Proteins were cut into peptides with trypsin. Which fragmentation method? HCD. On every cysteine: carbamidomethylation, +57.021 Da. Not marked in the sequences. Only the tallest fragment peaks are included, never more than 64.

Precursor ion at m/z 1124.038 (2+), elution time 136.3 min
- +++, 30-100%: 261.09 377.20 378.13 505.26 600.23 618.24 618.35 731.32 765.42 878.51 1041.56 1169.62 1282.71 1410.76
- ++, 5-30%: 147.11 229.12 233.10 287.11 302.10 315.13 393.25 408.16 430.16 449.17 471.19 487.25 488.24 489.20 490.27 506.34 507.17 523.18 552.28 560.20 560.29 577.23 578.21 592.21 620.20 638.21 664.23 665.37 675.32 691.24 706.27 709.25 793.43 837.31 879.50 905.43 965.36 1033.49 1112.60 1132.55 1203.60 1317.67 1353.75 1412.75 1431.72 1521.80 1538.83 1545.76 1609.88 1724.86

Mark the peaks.
* 147.11 = y1
* 233.10 = a2
* 261.09 = b2
* 302.10 = internal-DDA
* 315.13 = internal-DAQ
* 377.20 = y3
* 378.13 = internal-FDD
* 408.16 = b3
* 430.16 = internal-DDAQ
* 449.17 = internal-FDDA
* 487.25 = y4-H2O
* 488.24 = y4-NH3
* 505.26 = y4
* 507.17 = internal-EFDD
* 523.18 = b4
* 618.35 = y5
* 620.20 = b5-H2O
* 638.21 = b5
* 691.24 = b6-H2O
* 709.25 = b6
* 765.42 = y6
* 837.31 = b7
* 965.36 = b9
* 1041.56 = y8
* 1112.60 = y9
* 1169.62 = y10
* 1282.71 = y11
* 1353.75 = y12
* 1410.76 = y13
* 1521.80 = y14-NH3
* 1538.83 = y14
* 1609.88 = y15
* 1724.86 = y16

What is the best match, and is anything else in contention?
  MEFDDAQGALGAYLFLQTEK, almost certain, 99%